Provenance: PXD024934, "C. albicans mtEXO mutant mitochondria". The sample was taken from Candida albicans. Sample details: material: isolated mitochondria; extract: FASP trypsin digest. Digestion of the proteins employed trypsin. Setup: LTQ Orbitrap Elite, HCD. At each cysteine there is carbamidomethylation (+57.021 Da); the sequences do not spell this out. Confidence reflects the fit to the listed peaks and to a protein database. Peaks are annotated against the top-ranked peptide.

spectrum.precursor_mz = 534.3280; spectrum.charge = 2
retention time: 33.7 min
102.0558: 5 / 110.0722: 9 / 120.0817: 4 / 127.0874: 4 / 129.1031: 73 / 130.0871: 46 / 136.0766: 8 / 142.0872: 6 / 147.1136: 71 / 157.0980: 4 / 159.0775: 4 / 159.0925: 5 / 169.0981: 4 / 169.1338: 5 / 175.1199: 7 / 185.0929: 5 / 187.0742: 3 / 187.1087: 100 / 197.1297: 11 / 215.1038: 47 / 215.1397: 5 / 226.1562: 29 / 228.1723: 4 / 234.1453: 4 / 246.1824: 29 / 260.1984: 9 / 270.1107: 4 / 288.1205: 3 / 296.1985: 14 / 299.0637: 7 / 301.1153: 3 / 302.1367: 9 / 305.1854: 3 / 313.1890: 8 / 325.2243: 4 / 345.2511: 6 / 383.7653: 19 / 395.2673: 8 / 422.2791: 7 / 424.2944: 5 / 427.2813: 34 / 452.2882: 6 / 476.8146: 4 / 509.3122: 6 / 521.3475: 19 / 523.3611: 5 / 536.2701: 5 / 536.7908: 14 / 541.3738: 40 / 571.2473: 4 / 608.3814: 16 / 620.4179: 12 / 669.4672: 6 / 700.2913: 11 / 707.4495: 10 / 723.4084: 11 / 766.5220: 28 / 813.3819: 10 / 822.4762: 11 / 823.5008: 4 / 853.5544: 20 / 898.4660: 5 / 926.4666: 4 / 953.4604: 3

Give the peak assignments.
[(147.1136, "y1"), (246.1824, "y2"), (345.2511, "y3"), (541.3738, "y5"), (669.4672, "y6"), (766.5220, "y7"), (383.7653, "y7++"), (853.5544, "y8"), (427.2813, "y8++"), (476.8146, "y9++"), (215.1038, "b2"), (302.1367, "b3"), (723.4084, "b7"), (822.4762, "b8"), (129.1031, "y1-H2O"), (130.0871, "y1-NH3"), (228.1723, "y2-H2O"), (187.1087, "a2"), (157.0980, "SP-CO internal"), (169.1338, "PV-CO internal"), (185.0929, "SP internal"), (197.1297, "PV internal"), (226.1562, "PK internal"), (296.1985, "PVV internal"), (313.1890, "SPK internal"), (325.2243, "KPV internal"), (395.2673, "PVVV internal"), (422.2791, "PKPV internal"), (424.2944, "KPVV internal"), (521.3475, "PKPVV internal"), (620.4179, "PKPVVV internal")]

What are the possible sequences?
1) DVSPKPVVVK: firm, 99%

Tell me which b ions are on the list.
b2, b3, b7 and b8.